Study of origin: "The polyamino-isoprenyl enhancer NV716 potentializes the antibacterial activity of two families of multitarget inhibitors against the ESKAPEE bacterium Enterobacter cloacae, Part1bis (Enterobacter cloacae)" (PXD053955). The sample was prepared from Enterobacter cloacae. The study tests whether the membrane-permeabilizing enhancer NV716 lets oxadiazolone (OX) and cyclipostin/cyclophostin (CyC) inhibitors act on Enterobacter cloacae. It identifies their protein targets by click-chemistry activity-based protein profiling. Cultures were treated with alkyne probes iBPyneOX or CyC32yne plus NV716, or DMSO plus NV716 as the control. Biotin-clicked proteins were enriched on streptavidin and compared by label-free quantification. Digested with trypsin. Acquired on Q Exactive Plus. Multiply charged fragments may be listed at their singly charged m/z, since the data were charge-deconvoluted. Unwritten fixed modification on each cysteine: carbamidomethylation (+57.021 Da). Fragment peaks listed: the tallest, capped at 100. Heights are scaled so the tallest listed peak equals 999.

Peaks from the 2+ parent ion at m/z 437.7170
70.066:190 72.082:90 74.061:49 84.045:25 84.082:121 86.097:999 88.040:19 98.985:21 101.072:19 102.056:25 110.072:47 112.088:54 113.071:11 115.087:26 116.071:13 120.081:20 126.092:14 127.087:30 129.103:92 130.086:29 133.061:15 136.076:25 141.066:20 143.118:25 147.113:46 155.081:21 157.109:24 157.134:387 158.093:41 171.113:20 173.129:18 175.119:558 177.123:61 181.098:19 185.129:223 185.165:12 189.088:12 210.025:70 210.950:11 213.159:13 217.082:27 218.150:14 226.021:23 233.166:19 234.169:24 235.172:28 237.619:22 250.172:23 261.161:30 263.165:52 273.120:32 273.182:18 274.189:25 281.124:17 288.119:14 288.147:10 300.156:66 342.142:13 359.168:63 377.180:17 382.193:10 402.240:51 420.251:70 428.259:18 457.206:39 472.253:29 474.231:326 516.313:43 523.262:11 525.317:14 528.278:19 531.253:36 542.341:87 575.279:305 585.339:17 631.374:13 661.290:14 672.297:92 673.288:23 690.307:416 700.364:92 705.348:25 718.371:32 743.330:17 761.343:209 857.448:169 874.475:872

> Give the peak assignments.
175.119  y1 +R
377.180  y3 +SD
474.231  y4 +P
237.619  y4++
575.279  y5 +T
288.147  y5++
690.307  y6 +D
761.343  y7 +A
185.129  b2 +LA
300.156  b3 +D
157.109  y1-H2O
158.093  y1-NH3
273.120  y2-NH3
359.168  y3-H2O
457.206  y4-NH3
672.297  y6-H2O
743.330  y7-H2O
157.134  a2
189.088  int. DT-CO
217.082  int. DT
288.119  int. ADT
70.066  immonium P
74.061  immonium T
86.097  immonium L/I
88.040  immonium D
112.088  immonium R-NH3

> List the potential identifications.
1. LADTPSDR - 0.99

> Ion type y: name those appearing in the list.
y1, y3, y4, y5, y6 and y7.

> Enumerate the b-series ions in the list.
b2 and b3.

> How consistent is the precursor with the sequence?
A theoretical m/z of 437.7169 puts the error at +0.3 ppm.